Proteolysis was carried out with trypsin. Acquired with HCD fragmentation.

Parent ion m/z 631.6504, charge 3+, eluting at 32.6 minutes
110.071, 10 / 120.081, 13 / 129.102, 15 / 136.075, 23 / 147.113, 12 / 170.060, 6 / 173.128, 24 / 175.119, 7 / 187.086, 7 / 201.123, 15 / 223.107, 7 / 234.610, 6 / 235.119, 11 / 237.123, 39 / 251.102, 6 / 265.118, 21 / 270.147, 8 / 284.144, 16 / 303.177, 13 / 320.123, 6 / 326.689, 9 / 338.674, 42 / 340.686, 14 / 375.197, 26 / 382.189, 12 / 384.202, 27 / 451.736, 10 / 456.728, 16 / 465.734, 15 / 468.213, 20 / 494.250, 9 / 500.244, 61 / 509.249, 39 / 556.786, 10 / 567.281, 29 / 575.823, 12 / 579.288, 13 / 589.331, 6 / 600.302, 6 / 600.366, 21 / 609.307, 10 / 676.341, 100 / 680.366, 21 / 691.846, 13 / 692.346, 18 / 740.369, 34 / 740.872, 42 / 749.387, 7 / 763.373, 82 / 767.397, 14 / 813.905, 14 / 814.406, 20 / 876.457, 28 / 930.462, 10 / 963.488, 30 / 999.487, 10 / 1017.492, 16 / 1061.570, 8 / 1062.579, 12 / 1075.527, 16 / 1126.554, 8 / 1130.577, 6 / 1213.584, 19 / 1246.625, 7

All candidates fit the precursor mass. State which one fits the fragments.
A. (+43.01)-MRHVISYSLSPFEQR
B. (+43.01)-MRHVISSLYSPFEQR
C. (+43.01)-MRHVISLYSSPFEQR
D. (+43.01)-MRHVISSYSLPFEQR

Candidate A.

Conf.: very high
Labelled peaks: y5 676.341; y6 763.373; b8-18^2 500.244; y5^2 338.674; b8^2 509.249; y8 963.488; b4 567.281; y7 876.457; b6^2 384.202; b6-18^2 375.197; int IS-28 173.128; Y immonium 136.075; b5 680.366; b3 468.213; y10 1213.584; b8 1017.492; b4^2 284.144; b7-18^2 456.728; b7^2 465.734; int IS 201.123; b6 767.397; b5^2 340.686; F immonium 120.081; y4 579.288; y2 303.177; y6^2 382.189; b8-18 999.487; b7 930.462; b9-18^2 556.786; b10^2 609.307; H immonium 110.071; y9 1126.554; b6-18 749.387; y1 175.119; int SY-28 223.107; b9 1130.577; int SY 251.102; b10-18^2 600.302; b3^2 234.610